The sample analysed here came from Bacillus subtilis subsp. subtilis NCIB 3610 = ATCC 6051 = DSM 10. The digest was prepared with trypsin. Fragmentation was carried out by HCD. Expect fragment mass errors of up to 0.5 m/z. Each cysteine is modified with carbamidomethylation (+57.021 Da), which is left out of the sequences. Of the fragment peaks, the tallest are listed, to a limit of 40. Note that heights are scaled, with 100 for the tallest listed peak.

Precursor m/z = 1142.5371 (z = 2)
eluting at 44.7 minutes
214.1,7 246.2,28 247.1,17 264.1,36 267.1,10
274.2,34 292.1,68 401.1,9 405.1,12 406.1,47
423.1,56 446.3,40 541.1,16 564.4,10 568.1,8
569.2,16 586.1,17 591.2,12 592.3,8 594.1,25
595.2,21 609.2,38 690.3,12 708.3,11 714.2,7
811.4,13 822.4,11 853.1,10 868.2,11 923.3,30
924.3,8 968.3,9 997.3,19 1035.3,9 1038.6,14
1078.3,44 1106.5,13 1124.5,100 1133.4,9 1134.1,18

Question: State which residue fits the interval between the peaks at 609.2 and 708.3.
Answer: The two peaks differ by 99.1; this matches valine (V), residue mass 99.1.

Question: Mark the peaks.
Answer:
* 246.2 = y2+
* 446.3 = y4+
* 609.2 = y5+
* 708.3 = y6+
* 822.4 = y7+
* 1038.6 = y9+
* 1078.3 = y18++
* 292.1 = b2+
* 423.1 = b3+
* 586.1 = b4+
* 714.2 = b5+
* 274.2 = b2-H2O+
* 405.1 = b3-H2O+
* 406.1 = b3-NH3+
* 568.1 = b4-H2O+
* 569.2 = b4-NH3+
* 811.4 = b6-NH3+
* 868.2 = b7-NH3+
* 968.3 = b8-H2O+
* 264.1 = a2+
* 1133.4 = precursor-H2O++

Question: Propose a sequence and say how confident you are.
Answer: QYMYQNGTPYDTNVYSIVK
P(correct): 0.99